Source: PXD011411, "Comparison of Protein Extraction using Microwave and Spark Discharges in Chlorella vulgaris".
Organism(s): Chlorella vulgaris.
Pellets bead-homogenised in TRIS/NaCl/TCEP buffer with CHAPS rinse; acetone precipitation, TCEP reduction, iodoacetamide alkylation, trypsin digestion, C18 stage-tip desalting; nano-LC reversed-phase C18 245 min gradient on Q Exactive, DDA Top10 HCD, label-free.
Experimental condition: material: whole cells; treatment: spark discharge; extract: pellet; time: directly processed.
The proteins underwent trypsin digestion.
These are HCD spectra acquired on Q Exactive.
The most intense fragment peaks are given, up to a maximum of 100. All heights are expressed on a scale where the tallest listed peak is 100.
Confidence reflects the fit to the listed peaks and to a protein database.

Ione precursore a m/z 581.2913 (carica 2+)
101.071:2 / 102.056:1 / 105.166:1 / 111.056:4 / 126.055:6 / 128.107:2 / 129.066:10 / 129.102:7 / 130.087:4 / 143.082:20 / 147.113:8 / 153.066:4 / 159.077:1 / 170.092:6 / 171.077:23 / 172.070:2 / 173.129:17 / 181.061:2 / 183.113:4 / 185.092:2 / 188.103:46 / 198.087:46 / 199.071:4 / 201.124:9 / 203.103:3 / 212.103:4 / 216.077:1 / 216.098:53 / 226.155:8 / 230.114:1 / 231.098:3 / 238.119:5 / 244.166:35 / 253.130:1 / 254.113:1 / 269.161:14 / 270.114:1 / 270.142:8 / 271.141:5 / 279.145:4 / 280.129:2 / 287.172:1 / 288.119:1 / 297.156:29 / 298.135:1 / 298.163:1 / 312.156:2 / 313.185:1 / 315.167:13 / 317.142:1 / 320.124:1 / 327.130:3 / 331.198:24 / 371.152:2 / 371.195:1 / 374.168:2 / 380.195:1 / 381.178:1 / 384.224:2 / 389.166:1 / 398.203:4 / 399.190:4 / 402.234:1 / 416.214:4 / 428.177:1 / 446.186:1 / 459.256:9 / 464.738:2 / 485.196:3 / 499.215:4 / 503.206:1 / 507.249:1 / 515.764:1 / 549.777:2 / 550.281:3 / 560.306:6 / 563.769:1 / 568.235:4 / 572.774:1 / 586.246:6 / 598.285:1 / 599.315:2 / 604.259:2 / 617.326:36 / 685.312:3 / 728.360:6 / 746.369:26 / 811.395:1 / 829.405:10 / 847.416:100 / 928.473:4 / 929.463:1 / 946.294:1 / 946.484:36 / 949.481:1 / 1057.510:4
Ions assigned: 147.113 (y1) | 244.166 (y2) | 331.198 (y3) | 402.234 (y4) | 459.256 (y5) | 560.306 (y6) | 617.326 (y7) | 746.369 (y8) | 847.416 (y9) | 946.484 (y10) | 216.098 (b2) | 315.167 (b3) | 416.214 (b4) | 129.102 (y1-H2O) | 130.087 (y1-NH3) | 226.155 (y2-H2O) | 313.185 (y3-H2O) | 384.224 (y4-H2O) | 599.315 (y7-H2O) | 728.360 (y8-H2O) | 829.405 (y9-H2O) | 928.473 (y10-H2O) | 929.463 (y10-NH3) | 464.738 (y10-H2O++) | 198.087 (b2-H2O) | 199.071 (b2-NH3) | 297.156 (b3-H2O) | 398.203 (b4-H2O) | 399.190 (b4-NH3) | 685.312 (b7-H2O) | 188.103 (a2) | 287.172 (a3) | 572.774 (precursor-NH3++) | 101.071 (internal GA-CO) | 129.066 (internal GA) | 159.077 (internal GT) | 173.129 (internal TV-CO) | 183.113 (internal TV-H2O) | 185.092 (internal SP) | 201.124 (internal TV) | 203.103 (internal TE-CO) | 212.103 (internal TGA-H2O) | 230.114 (internal TGA) | 231.098 (internal TE) | 288.119 (internal TEG) | 389.166 (internal TEGT) | 102.056 (E immonium)
ID: NTVTEGTGASPK
ID confidence: 0.99
Other possibilities: none close
Precursor error: +0.6 ppm; Matched intensity: 78%; Cleavages seen: 10 of 11; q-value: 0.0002; Neutral mass: 1160.568 Da; Order not fixed by the main ion series: N1-T2